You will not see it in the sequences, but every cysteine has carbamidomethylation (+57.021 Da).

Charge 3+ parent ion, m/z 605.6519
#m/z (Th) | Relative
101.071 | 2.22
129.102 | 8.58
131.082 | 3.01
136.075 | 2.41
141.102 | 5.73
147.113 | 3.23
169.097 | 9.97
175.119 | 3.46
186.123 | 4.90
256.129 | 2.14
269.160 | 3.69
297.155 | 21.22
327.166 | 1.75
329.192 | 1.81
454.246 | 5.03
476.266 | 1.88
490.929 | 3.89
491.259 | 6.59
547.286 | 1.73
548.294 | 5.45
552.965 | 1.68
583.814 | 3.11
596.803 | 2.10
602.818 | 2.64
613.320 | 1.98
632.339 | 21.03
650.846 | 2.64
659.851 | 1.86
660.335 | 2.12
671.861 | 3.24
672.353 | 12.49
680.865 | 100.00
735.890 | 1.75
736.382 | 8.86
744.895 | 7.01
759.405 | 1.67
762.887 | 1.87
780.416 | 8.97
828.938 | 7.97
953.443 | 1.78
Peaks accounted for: 680.865 -> y12^2 | 297.155 -> PAQ internal | 632.339 -> y11^2 | 672.353 -> y12-NH3^2 | 169.097 -> AP internal | 780.416 -> y14^2 | 736.382 -> y13-NH3^2 | 828.938 -> y15^2 | 744.895 -> y13^2 | 491.259 -> y8-NH3^2 | 141.102 -> AP-CO internal | 548.294 -> y9^2 | 175.119 -> y1 | 671.861 -> y12-H2O^2 | 583.814 -> y10^2 | 131.082 -> a2 | 101.071 -> imm. Q | 256.129 -> b3 | 613.320 -> y5 | 476.266 -> y4 | 329.192 -> y3 | 327.166 -> b4 | 735.890 -> y13-H2O^2 | 552.965 -> y15^3
Potential peptides:
- SAPAQPPAPQTRHFPGR, probability 99%
Formula: C80H123N27O22
Matched intensity: 83%
Bonds covered: 11 of 16
Measured neutral mass: 1813.934 Da
Residues whose order the peaks leave open: S1-A2, P9-R12, P15-G16

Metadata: The sample: run type: standard. The peptide ions were fragmented by HCD. The sample consists of synthetic peptides.